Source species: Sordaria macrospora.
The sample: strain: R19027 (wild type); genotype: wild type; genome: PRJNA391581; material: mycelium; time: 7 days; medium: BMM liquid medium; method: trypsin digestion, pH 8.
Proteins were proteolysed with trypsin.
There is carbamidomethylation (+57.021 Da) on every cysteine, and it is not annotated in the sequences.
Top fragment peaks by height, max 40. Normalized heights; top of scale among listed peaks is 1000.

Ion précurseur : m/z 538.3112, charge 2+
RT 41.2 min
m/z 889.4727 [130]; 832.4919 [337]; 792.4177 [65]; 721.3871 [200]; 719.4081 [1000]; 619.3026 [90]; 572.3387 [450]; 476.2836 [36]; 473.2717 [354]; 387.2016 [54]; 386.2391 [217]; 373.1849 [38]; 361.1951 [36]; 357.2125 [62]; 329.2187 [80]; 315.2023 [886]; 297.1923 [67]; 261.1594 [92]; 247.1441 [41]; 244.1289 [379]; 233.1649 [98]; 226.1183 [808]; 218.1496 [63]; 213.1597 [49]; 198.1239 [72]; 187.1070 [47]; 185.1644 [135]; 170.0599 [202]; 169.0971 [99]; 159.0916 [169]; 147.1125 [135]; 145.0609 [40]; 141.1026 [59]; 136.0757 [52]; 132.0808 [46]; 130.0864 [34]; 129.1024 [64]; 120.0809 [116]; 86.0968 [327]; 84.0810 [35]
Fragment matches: 147.1125 y1, 218.1496 y2, 315.2023 y3, 386.2391 y4, 473.2717 y5, 572.3387 y6, 719.4081 y7, 832.4919 y8, 145.0609 b2, 244.1289 b3, 357.2125 b4, 129.1024 y1-H2O, 130.0864 y1-NH3, 297.1923 y3-H2O, 226.1183 b3-H2O, 329.2187 a4, 141.1026 int. AP-CO, 169.0971 int. AP, 185.1644 int. VI-CO, 187.1070 int. SV, 213.1597 int. VI, 233.1649 int. IF-CO, 247.1441 int. FV, 261.1594 int. IF, 84.0810 imm K-NH3, 86.0968 imm L/I, 120.0809 imm F
Top hit: GSVIFVSAPAK
Certainty: 99%
PTMs: none
Chemical formula: C50H82N12O14
Mass error: +0.5 ppm
Intensity explained: 84%
Cleavages seen: 9 of 10
Source protein: Uncharacterized protein (SMACR_00505, A0A8S9A0Y1)
Protein positions: 83-93
Protein's organism: Sordaria macrospora
Observed mass: 1074.608 Da